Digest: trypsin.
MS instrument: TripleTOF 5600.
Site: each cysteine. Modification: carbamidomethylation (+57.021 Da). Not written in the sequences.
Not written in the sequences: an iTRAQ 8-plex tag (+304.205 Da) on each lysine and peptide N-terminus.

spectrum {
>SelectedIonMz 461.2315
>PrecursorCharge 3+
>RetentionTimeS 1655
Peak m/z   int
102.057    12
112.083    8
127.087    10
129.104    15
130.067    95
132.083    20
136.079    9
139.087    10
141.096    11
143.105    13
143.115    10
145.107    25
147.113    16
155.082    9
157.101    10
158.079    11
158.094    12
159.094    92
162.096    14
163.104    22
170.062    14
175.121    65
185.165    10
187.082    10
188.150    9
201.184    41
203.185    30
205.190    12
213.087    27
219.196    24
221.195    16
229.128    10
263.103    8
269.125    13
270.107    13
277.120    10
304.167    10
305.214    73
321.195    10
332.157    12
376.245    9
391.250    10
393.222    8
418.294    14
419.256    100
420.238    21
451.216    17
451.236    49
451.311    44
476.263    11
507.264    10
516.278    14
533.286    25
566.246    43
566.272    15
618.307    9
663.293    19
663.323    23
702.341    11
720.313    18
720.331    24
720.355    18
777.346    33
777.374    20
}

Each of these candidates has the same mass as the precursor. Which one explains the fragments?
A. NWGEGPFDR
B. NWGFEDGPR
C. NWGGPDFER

NWGGPDFER, option C. Matching the b and y ions to the spectrum gives 4 for A, 4 for B and 9 for C.

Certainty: 0.99
Interpreted peaks:
y1-17	158.094
imm W	159.094
y1	175.121
int. GPD	270.107
y2	304.167
cleaved tag	305.214
y5^2	332.157
b1	419.256
y3	451.236
y4	566.246
y5	663.323
b4-17	702.341
y6	720.331
y7	777.346